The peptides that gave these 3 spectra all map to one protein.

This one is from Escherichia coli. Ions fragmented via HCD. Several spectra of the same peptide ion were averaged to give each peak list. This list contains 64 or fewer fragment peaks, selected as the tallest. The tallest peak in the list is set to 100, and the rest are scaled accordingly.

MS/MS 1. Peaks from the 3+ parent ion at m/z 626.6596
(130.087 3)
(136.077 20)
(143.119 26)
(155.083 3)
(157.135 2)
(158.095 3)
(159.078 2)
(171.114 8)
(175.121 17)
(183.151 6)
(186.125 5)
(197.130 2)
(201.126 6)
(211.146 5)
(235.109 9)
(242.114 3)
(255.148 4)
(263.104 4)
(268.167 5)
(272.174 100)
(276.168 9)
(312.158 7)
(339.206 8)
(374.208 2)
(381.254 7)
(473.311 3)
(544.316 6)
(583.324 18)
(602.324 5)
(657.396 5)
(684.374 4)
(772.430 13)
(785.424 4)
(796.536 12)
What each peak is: 175.121 y1 | 272.174 y2 | 583.324 y5 | 684.374 y6 | 785.424 y7 | 171.114 b1 | 268.167 b2 | 381.254 b3 | 544.316 b4 | 657.396 b5 | 772.430 b6 | 158.095 y1-NH3 | 255.148 y2-NH3 | 143.119 a1 | 159.078 int. SA | 183.151 int. PI-CO | 197.130 int. PV | 211.146 int. PI | 312.158 int. PVD | 374.208 int. PIY | 602.324 int. PIYLD | 136.077 immonium Y
Suggested sequence: (cam)-LPIYLDYSATTPVDPR
Confidence: 99%

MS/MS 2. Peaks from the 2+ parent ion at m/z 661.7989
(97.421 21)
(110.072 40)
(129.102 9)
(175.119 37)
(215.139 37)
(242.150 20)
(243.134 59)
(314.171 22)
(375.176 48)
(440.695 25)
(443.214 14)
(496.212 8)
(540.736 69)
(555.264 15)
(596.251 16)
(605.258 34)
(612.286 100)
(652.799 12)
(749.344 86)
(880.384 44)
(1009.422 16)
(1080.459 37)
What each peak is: 175.119 y1 | 555.264 y5 | 612.286 y6 | 749.344 y7 | 375.176 y7^2+ | 880.384 y8 | 440.695 y8^2+ | 1009.422 y9 | 1080.459 y10 | 540.736 y10^2+ | 605.258 y11^2+ | 243.134 b2 | 314.171 b3 | 443.214 b4 | 496.212 y9-H2O^2+ | 596.251 y11-H2O^2+ | 215.139 a2 | 652.799 parent-H2O^2+ | 110.072 immonium H
Suggested sequence: IEAQ(deam)MHGGGHER
Confidence: 99%

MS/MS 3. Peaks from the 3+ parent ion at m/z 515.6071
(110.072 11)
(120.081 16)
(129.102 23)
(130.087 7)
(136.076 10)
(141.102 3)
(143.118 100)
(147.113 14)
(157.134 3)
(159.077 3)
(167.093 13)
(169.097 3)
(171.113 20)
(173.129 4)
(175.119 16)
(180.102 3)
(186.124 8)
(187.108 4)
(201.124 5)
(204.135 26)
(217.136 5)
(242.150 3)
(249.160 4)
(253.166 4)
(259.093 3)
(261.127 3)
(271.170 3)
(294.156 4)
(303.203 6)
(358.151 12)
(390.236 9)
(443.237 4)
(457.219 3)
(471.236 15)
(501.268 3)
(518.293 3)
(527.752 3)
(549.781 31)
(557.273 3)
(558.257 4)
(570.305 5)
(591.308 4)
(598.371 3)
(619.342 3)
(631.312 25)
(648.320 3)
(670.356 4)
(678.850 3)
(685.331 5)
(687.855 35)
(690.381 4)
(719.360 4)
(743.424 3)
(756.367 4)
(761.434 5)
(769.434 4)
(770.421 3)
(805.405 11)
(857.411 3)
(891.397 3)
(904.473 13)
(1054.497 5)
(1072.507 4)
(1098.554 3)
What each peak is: 147.113 y1 | 204.135 y2 | 303.203 y3 | 390.236 y4 | 518.293 y5 | 619.342 y6 | 690.381 y7 | 805.405 y8 | 904.473 y9 | 1098.554 y10 | 549.781 y10^2+ | 631.312 y11^2+ | 687.855 y12^2+ | 171.113 b2 | 129.102 y1-H2O | 130.087 y1-NH3 | 186.124 y2-H2O | 187.108 y2-NH3 | 501.268 y5-NH3 | 678.850 y12-H2O^2+ | 143.118 a2 | 294.156 int. H(cam)V | 358.151 int. YH(cam) | 457.219 int. YH(cam)V | 471.236 int. IYH(cam) | 570.305 int. IYH(cam)V | 110.072 immonium H | 136.076 immonium Y
Suggested sequence: GIIYH(cam)VDATQSVGK
Confidence: 99%

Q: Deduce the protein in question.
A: Cysteine desulfurase IscS (iscS, P0A6B7).

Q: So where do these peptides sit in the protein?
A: LPIYLDYSATTPVDPR (3-18), GIIYHVDATQSVGK (174-187), IEAQMHGGGHER (226-237).

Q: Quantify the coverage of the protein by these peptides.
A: 10% coverage, from 42 of 404 residues.